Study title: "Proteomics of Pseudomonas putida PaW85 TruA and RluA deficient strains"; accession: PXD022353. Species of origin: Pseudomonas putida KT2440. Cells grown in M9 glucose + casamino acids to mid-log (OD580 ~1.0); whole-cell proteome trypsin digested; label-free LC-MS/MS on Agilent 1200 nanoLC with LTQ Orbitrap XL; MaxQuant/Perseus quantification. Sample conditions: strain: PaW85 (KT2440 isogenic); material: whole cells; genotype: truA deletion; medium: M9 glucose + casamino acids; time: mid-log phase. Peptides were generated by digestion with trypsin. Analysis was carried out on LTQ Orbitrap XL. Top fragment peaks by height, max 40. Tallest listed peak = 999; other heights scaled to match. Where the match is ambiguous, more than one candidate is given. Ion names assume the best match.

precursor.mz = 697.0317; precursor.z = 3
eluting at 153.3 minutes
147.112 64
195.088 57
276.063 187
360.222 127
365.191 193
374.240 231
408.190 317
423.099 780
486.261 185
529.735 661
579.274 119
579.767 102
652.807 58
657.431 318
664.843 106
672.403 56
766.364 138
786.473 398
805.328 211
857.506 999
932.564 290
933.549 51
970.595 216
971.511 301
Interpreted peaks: 147.112 is y_1 +K; 360.222 is y_4 +GGV; 672.403 is y_7 +NVV; 932.564 is y_9 +FL; 195.088 is b_2 +HG; 365.191 is b_4 +GI; 408.190 is b_8 2+; 529.735 is b_10 2+ +QD; 579.274 is b_11 2+ +V; 652.807 is b_12 2+ +F; 766.364 is b_14 2+ +LN
Best candidate: HGGIPTHDQDVFLNVVGGVK
Match probability: 99%
Error: -0.9 ppm
Explained intensity: 34%
Backbone bonds with an ion: 10 of 19
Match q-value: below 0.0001
Species: Pseudomonas putida
Precursor neutral mass: 2088.073 Da